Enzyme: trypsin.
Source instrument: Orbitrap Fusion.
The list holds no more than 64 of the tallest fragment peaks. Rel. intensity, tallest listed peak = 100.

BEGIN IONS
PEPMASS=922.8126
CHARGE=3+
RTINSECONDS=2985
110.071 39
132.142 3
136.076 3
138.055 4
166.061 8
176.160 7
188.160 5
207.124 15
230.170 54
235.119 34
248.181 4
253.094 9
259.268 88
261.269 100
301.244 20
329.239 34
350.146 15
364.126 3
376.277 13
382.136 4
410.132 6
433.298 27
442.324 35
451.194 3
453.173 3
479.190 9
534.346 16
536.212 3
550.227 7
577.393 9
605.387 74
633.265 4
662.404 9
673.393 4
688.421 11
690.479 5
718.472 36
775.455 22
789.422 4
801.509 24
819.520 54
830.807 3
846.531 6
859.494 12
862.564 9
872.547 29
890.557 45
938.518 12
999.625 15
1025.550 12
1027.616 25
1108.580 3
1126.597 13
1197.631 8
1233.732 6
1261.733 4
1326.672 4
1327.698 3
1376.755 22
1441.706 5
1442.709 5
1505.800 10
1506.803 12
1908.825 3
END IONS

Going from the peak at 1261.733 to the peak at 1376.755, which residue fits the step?
gap=115.022; residue=aspartate (D); residue mass=115.027

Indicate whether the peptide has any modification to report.
Yes; a TMT 6/10/11-plex tag on the N-terminus, oxidation on M17 and a TMT 6/10/11-plex tag on K21.

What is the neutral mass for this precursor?
2765.416 Da, calculated as (m/z − 1.00728) × 3.

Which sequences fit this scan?
[+229.1629]-VLYITAHPHDEATSYSM[+15.9949]ATGK[+229.1629]
Est. probability: 99%

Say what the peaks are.
110.071 -> immonium H, 136.076 -> immonium Y, 207.124 -> int(HP-CO), 230.170 -> cleaved tag, 235.119 -> int(HP), 253.094 -> int(HD), 301.244 -> a1, 329.239 -> b1, 350.146 -> int(PHD), 364.126 -> int(HDE-H2O), 376.277 -> y1, 382.136 -> int(HDE), 433.298 -> y2, 442.324 -> b2, 453.173 -> int(HDEA), 479.190 -> int(PHDE), 534.346 -> y3, 550.227 -> int(PHDEA), 577.393 -> a3, 605.387 -> b3, 688.421 -> y5-CH4SO, 690.479 -> a4, 718.472 -> b4, 775.455 -> y6-CH4SO, 801.509 -> b5-H2O, 819.520 -> b5, 862.564 -> a6, 872.547 -> b6-H2O, 890.557 -> b6, 938.518 -> y7-CH4SO, 999.625 -> a7, 1025.550 -> y8-CH4SO, 1027.616 -> b7, 1126.597 -> y9-CH4SO, 1197.631 -> y10-CH4SO, 1233.732 -> a9, 1261.733 -> b9, 1326.672 -> y11-CH4SO, 1376.755 -> b10, 1441.706 -> y12-CH4SO, 1442.709 -> y12-CH4SO isotope, 1505.800 -> b11, 1506.803 -> b11 isotope

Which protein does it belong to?
FMN-dependent NADH:quinone oxidoreductase 2 (azoR2, O32224), residues 4 to 24.

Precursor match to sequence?
The deviation from the calculated m/z of 922.8106 is +2.2 ppm.

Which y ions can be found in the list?
y1, y2 and y3.

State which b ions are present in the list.
b1, b2, b3, b4, b5, b6, b7, b9, b10 and b11.